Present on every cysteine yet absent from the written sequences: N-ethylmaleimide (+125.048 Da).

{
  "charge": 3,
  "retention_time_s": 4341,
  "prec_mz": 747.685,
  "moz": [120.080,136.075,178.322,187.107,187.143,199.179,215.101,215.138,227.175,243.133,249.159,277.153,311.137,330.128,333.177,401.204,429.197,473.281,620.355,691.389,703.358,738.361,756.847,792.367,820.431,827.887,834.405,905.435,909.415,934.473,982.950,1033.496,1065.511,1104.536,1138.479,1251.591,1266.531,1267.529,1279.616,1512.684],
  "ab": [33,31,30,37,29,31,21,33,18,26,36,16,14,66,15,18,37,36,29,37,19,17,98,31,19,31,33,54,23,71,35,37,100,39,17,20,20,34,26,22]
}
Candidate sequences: {"LYFYAAPTAADFHQECIR": "90%"}
PTMs: only the fixed ones | Chemical formula: C104H145N25O29S | Calculated mass: 2240.0361 Da | Matched intensity: 27% | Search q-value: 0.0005 | Cleavage: one end was not made by the enzyme | Residues whose order the peaks leave open: L1-Y2, P7-R18
Peak labels:
y12: 1512.684
y12 2+: 756.847
y13 2+: 792.367
y14 2+: 827.887
y15 2+: 909.415
y16 2+: 982.950
b2: 277.153
a2: 249.159
imm F: 120.080
imm Y: 136.075

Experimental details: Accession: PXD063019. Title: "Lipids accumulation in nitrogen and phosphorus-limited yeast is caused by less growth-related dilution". Species listed for the study: Yarrowia lipolytica and Rhodotorula toruloides. Proteins were proteolysed with trypsin. Peptides were fragmented with HCD.